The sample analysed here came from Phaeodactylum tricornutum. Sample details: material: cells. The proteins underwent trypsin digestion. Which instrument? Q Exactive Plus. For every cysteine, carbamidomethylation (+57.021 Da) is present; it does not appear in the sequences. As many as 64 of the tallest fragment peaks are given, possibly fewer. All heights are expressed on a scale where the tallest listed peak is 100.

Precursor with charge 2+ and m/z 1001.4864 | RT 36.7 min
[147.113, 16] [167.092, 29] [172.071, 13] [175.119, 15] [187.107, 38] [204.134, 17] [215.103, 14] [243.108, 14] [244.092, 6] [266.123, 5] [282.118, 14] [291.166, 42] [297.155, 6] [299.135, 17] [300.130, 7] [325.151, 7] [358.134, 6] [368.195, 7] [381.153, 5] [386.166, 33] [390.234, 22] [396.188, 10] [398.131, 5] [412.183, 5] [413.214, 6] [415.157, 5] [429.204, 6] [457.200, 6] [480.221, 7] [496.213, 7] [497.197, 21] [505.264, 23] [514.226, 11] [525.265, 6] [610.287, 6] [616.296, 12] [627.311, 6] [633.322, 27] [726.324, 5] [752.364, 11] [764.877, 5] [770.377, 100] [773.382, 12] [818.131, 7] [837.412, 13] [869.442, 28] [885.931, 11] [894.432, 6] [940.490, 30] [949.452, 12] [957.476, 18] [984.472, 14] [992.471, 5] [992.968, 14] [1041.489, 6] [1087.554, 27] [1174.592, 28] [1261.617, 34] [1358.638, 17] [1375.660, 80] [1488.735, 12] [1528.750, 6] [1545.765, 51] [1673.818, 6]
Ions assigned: 147.113 -> y1, 204.134 -> y2, 291.166 -> y3, 390.234 -> y4, 505.264 -> y5, 633.322 -> y6, 770.377 -> y7, 869.442 -> y8, 940.490 -> y9, 1087.554 -> y10, 1174.592 -> y11, 1261.617 -> y12, 1375.660 -> y13, 1488.735 -> y14, 1545.765 -> y15, 773.382 -> y15²⁺, 1673.818 -> y17, 837.412 -> y17²⁺, 894.432 -> y18²⁺, 215.103 -> b2, 386.166 -> b4, 457.200 -> b5, 514.226 -> b6, 627.311 -> b7, 616.296 -> y6-NH3, 752.364 -> y7-H2O, 1358.638 -> y13-NH3, 1528.750 -> y15-NH3, 764.877 -> y15-NH3²⁺, 885.931 -> y18-NH3²⁺, 496.213 -> b6-H2O, 497.197 -> b6-NH3, 610.287 -> b7-NH3, 187.107 -> a2, 992.471 -> precursor-H2O²⁺, 992.968 -> precursor-NH3²⁺, 172.071 -> internal NG, 243.108 -> internal NGA, 244.092 -> internal QD, 266.123 -> internal HQ, 300.130 -> internal NGAG, 381.153 -> internal HQD, 480.221 -> internal VHQD
Leading candidate: DVNGAGINSSFAVHQDVSGK
Conf.: 99%
Close rivals: none
Monoisotopic mass: 2000.9552 Da | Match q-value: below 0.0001 | Measured neutral mass: 2000.958 Da | Residues the ladder does not order: D1-V2